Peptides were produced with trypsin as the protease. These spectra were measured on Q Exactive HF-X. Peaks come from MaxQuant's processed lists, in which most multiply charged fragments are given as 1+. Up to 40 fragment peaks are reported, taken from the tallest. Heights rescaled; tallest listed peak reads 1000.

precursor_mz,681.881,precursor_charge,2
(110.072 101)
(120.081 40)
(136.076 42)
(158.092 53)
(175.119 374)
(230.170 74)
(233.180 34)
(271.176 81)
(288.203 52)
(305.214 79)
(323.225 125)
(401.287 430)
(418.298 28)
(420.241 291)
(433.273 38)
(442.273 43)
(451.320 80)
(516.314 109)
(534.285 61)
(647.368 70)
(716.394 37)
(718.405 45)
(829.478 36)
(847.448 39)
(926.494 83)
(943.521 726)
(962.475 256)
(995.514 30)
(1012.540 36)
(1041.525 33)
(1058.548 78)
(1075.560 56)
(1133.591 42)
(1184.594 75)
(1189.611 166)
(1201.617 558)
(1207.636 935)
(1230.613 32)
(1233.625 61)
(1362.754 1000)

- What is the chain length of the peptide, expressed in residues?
  The peptide has 9 residues.

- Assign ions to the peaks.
  1362.754 parent, 943.521 y8, 401.287 y3, 175.119 y1, 420.241 b1, 962.475 b6, 516.314 y4, 926.494 y8-NH3, 271.176 y2-NH3, 305.214 tag ion, 647.368 b3, 534.285 b2, 1075.560 b7, 158.092 y1-NH3, 288.203 y2, 718.405 b4, 847.448 b5, 716.394 y6, 829.478 y7

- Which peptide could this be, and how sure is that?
  (tmtpro)-DNLAEDILR 0.99

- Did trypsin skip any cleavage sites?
  None were missed.

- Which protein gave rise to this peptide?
  Vimentin (VIM, A0A9F2NGZ5), residues 167 to 175.

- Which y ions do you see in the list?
  y1, y2, y3, y4, y6, y7 and y8.

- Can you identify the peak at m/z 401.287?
  It is y3 at m/z 401.287: the last 3 residues (ILR), charge 1+.